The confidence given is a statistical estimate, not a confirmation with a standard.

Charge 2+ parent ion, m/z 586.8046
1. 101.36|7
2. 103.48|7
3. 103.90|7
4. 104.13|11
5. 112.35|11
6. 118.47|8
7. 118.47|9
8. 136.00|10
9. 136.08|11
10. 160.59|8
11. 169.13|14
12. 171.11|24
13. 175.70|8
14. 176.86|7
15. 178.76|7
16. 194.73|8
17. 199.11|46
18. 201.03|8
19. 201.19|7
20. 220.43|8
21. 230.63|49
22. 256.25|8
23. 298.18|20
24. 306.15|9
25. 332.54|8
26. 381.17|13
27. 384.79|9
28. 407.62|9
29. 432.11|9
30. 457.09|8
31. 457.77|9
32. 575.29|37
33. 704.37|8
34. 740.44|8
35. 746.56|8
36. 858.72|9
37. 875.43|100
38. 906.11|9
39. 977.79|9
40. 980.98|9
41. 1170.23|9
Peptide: TPVSNVGQQSR [90%]
Explained intensity: 39%
Order taken from the database: T1-P2, S4-V6, G7-R11
Peak assignments: 171.11 a2 | 199.11 b2 | 298.18 b3 | 575.29 y5 | 875.43 y8

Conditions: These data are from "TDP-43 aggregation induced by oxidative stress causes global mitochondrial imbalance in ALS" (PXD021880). The sample derives from Mus musculus. Digestion of the proteins employed trypsin. MS instrument: Q Exactive HF. Processing: isotope clusters collapsed and converted to charge 1; other peaks left as measured.